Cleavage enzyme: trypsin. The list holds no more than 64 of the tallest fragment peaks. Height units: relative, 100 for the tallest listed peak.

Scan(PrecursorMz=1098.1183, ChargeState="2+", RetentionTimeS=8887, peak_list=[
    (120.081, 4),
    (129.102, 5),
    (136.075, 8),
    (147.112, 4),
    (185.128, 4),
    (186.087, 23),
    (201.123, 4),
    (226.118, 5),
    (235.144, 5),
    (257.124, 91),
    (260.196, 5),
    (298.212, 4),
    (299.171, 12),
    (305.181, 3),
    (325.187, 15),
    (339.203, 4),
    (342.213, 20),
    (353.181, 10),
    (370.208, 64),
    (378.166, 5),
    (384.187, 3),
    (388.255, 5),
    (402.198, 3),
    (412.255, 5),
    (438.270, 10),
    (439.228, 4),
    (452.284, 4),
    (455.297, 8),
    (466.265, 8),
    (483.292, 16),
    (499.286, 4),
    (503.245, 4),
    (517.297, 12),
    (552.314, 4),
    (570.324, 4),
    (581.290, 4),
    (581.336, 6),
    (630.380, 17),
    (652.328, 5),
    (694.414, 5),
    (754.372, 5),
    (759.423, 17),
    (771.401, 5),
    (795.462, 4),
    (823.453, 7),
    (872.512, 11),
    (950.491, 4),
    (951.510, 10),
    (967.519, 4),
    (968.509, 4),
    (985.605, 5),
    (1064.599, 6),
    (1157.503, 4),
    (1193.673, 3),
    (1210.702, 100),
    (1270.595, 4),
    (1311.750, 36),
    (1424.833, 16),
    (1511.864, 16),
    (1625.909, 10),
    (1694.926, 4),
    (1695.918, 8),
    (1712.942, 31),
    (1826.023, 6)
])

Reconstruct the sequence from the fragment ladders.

The neutral mass calculated from the precursor m/z 1098.1183 and charge 2+ is 2194.222 Da.

Here is the y series, read from the C-terminus and starting from water plus a proton (19.018):
y1 147.112: +128.094 = K
y2 260.196: +113.084 = L/I
y3 388.255: +128.059 = Q
y4 517.297: +129.042 = E
y5 630.380: +113.083 = L/I
y6 759.423: +129.043 = E
y7 872.512: +113.089 = L/I
y 1210.702: +338.190 = unidentified residues
y 1311.750: +101.048 = T
y 1424.833: +113.083 = L/I
y 1511.864: +87.031 = S
y 1625.909: +114.045 = N
y 1712.942: +87.033 = S
y 1826.023: +113.081 = L/I
From the final y ion to the full peptide (MH+): 369.21 = unidentified residues

Beginning at a proton (1.007), read the b ions from the N-terminus:
b2 186.087: +185.080 = tentatively A + N, or G + Q, order unknown
b3 257.124: +71.037 = A
b4 370.208: +113.084 = L/I
b5 483.292: +113.084 = L/I
b6 570.324: +87.032 = S
b8 771.401: +201.077 = tentatively N + S, order unknown

From these steps alone: [185.080 Da]ALLSNSLT[338.190 Da]LELEQLK. I and L are not distinguished.

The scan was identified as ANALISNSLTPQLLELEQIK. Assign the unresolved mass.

Gap 185.080 -> AN (185.080)
Gap 338.190 -> PQL (338.195)
Whole peptide: calculated 2194.221 Da, measured 2194.222.

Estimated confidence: high
Peaks accounted for:
m/z 147.112: y1
m/z 260.196: y2
m/z 388.255: y3
m/z 517.297: y4
m/z 630.380: y5
m/z 759.423: y6
m/z 872.512: y7
m/z 1210.702: y10
m/z 1311.750: y11
m/z 1424.833: y12
m/z 1511.864: y13
m/z 1625.909: y14
m/z 1712.942: y15
m/z 1826.023: y16
m/z 186.087: b2
m/z 257.124: b3
m/z 370.208: b4
m/z 483.292: b5
m/z 570.324: b6
m/z 771.401: b8
m/z 129.102: y1-H2O
m/z 499.286: y4-H2O
m/z 1193.673: y10-NH3
m/z 1694.926: y15-H2O
m/z 1695.918: y15-NH3
m/z 353.181: b4-NH3
m/z 466.265: b5-NH3
m/z 552.314: b6-H2O
m/z 754.372: b8-NH3
m/z 967.519: b10-H2O
m/z 968.509: b10-NH3
m/z 342.213: a4
m/z 455.297: a5
m/z 185.128: internal AL
m/z 201.123: internal IS
m/z 226.118: internal PQ
m/z 298.212: internal ALI
m/z 299.171: internal NAL
m/z 339.203: internal PQL
m/z 402.198: internal ISNS
m/z 412.255: internal NALI
m/z 452.284: internal PQLL
m/z 694.414: internal PQLLEL